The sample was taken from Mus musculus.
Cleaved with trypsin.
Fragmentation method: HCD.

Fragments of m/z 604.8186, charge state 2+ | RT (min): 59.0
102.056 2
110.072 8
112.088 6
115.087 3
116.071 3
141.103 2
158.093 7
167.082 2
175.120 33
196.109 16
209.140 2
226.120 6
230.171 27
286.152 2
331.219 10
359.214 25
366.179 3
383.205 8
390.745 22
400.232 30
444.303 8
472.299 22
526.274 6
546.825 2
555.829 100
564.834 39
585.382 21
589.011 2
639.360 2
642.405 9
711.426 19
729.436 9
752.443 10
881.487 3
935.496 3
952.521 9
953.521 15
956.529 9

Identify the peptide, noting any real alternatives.
[+229.1629]-EILGS[+79.9663]PQR (prob. 99%)

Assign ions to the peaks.
175.120: y1
400.232: y3
359.214: b1
472.299: b2
585.382: b3
642.405: b4
158.093: y1-NH3
286.152: y2-NH3
383.205: y3-NH3
526.274: y5-H3PO4
639.360: y6-H3PO4
752.443: y7-H3PO4
711.426: b5-H3PO4
331.219: a1
444.303: a2
555.829: precursor-H3PO4(2+)
226.120: internal PQ
102.056: imm. E
112.088: imm. R-NH3
230.171: cleaved tag

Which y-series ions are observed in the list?
y1 and y3.

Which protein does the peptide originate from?
Brefeldin A-inhibited guanine nucleotide-exchange protein 3 (Arfgef3, Q3UGY8), residues 368 to 375.

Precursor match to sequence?
We calculate m/z 604.8155, so the error is +5.1 ppm.